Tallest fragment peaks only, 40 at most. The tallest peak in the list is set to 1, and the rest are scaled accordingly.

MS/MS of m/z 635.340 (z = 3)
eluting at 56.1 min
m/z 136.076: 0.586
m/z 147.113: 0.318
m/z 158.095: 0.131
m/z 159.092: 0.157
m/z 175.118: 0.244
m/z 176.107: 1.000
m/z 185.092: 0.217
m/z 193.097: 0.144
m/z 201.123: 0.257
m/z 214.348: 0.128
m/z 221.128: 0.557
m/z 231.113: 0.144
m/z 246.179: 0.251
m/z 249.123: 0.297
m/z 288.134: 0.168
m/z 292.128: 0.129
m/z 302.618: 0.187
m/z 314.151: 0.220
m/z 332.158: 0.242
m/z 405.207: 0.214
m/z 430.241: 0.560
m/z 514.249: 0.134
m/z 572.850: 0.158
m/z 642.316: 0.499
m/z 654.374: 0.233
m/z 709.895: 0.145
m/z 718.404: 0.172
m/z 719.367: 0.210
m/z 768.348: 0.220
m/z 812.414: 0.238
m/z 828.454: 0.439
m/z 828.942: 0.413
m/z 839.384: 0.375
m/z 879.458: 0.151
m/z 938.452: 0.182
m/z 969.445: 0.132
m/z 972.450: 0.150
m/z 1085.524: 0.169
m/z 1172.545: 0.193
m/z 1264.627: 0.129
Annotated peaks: 147.113 -> y1 | 246.179 -> y2 | 572.850 -> y11²⁺ | 654.374 -> y12²⁺ | 718.404 -> y13²⁺ | 828.454 -> y15²⁺ | 249.123 -> b2 | 879.458 -> b16²⁺ | 709.895 -> y13-NH3²⁺ | 231.113 -> b2-H2O | 288.134 -> b3-H2O | 221.128 -> a2 | 136.076 -> imm Y
Best match: FTGYQYGGRPLGITFVK 0.90
Chemical formula: C91H134N22O23; Theoretical neutral mass: 1902.9992 Da; Share of listed intensity explained: 34%; Bonds covered: 6 of 16; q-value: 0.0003; Organism: Aspergillus brasiliensis

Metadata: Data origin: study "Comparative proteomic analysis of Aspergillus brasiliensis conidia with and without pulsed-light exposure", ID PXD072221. The sample under study is from Aspergillus brasiliensis CBS 101740. Recorded for this sample: strain: CBS 101740; material: conidia; treatment: untreated control; dose: 0 J/cm2. The protease here was trypsin. Run on Q Exactive HF.